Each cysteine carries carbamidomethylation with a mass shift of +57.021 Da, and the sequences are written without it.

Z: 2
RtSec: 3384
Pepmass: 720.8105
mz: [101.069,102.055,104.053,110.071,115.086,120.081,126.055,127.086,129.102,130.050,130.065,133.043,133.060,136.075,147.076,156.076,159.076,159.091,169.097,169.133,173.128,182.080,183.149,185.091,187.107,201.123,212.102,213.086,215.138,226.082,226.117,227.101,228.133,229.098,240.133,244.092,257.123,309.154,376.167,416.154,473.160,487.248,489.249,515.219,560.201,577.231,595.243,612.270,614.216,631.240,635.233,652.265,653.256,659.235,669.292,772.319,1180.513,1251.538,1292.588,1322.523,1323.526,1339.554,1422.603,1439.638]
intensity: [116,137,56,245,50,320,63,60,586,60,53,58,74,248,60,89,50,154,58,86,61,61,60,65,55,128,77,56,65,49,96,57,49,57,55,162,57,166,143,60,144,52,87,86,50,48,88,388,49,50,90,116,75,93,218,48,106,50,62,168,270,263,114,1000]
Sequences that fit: {"DQNDWIGPPNNNG": "99%"}
Elemental formula: C60H85N19O23
Error: -0.1 ppm
Fragment assignments: 159.091 imm. W, 226.082 b2-H2O, 244.092 b2, 309.154 int. PPN, 416.154 int. NDW, 473.160 b4, 515.219 y5, 595.243 y6-NH3, 612.270 y6, 631.240 a5, 652.265 y7-NH3, 659.235 b5, 669.292 y7, 772.319 b6, 1251.538 b11

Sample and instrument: The sample derives from Mus musculus. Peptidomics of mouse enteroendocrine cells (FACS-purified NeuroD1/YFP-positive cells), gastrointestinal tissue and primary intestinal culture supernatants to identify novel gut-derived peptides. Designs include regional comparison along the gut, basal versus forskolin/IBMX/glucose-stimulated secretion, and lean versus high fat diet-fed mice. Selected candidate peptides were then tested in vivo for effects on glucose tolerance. Data were acquired on peptides that had not been treated with a protease. Recorded on Q Exactive.